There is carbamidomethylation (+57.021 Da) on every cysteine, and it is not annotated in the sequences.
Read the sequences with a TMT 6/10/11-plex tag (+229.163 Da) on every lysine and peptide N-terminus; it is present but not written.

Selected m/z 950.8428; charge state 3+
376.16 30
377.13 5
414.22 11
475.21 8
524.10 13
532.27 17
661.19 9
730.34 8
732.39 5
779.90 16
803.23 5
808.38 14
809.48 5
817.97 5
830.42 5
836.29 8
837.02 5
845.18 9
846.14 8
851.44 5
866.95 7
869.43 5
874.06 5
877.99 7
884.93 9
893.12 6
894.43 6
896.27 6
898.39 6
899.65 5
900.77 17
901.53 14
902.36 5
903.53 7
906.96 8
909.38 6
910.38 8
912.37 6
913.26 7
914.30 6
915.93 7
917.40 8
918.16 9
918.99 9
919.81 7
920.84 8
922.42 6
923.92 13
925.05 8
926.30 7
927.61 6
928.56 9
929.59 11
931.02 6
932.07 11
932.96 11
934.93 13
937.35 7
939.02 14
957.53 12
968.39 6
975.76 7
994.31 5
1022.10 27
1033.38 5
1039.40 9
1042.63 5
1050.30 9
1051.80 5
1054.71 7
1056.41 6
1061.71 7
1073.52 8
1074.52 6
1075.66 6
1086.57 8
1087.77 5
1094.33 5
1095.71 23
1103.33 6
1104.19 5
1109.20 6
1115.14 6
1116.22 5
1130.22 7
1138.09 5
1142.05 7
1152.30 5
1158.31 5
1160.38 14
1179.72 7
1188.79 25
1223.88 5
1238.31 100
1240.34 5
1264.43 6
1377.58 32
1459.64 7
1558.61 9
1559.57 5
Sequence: IAPPGNYDTSDVVLELEFEGVK
Estimated probability: 99%
PTMs: only the fixed ones | Formula: C124[13C]8H206N26[15N]2O41 | Share of listed intensity explained: 42% | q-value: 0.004 | Neutral mass: 2849.507 Da | Specificity: one end was not made by the enzyme | Residues the ladder does not order: I1-A2, P3-V12
Fragment ions: 376.16 (y1), 475.21 (y2), 532.27 (y3), 661.19 (y4), 808.38 (y5), 937.35 (y6), 414.22 (b2), 1459.64 (b12), 730.34 (b12++), 1558.61 (b13), 779.90 (b13++), 836.29 (b14++), 900.77 (b15++), 957.53 (b16++), 1022.10 (b17++), 1095.71 (b18++), 1160.38 (b19++), 1188.79 (b20++), 1238.31 (b21++), 1039.40 (b8-H2O), 1086.57 (b18-H2O++), 377.13 (y1 iso1), 809.48 (y5 iso1), 1559.57 (b13 iso1)

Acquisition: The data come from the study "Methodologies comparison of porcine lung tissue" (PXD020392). Sample species: Sus scrofa domesticus. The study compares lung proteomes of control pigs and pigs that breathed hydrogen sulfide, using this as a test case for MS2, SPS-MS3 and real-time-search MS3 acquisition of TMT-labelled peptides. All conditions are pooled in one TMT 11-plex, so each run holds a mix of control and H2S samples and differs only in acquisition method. The sample: material: lung tissue; tmt mix: control and hydrogen sulfide inhalation lung samples; fraction: fraction 4. Peptides were generated by digestion with trypsin. The mass spectrometer used was Orbitrap Fusion Lumos, with CID as the fragmentation method. Fragment tolerance: 0.5 m/z.